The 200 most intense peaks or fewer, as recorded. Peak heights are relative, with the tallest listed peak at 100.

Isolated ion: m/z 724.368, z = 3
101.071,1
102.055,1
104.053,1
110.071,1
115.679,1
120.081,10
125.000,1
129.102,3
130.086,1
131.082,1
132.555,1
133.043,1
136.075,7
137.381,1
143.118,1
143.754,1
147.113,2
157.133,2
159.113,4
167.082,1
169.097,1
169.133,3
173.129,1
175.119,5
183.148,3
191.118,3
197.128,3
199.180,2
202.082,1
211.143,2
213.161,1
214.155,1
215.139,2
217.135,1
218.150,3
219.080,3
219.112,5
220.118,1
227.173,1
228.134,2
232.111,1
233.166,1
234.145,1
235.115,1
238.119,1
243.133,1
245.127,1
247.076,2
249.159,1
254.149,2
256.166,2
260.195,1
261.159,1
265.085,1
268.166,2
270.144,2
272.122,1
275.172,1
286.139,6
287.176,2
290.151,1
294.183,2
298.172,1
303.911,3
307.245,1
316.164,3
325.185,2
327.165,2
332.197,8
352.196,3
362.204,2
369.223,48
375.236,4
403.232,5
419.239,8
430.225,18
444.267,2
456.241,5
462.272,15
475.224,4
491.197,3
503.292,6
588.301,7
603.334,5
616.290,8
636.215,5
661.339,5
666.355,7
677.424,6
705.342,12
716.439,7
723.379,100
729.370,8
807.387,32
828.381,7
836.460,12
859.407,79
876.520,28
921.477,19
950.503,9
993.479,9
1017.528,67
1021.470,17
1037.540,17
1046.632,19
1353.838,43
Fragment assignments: Q immonium (101.07), E immonium (102.06), H immonium (110.07), F immonium (120.08), Y immonium (136.08), y1 (175.12), b2 (235.12), y2-NH3 (245.13), internal PFA (316.16), y3 (375.24), y4 (503.29), b5 (616.29), y5 (666.36), b6 (729.37), y7 (836.46), y8 (950.50), a8 (993.48), y17²⁺ (1017.53), b8 (1021.47), y9 (1037.54)
Sequence: HPFAYIEYLSNLGYQISR (prob. 99%)
Modified residues: none
Theoretical neutral mass: 2170.0847 Da
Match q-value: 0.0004
Measured neutral mass: 2170.082 Da
Residues the ladder does not order: F3-Y5, E7-Y8, L12-G13, I16-S17

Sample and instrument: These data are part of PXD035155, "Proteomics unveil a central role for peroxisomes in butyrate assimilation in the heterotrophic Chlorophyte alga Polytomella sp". The material is from Polytomella sp. SAG 198.80. Experimental condition: strain: SAG 198.80; material: cells; medium: HBP medium with butyrate (1 gC/L); time: exponential growth phase. enzyme=trypsin. Instrument used: Q Exactive HF.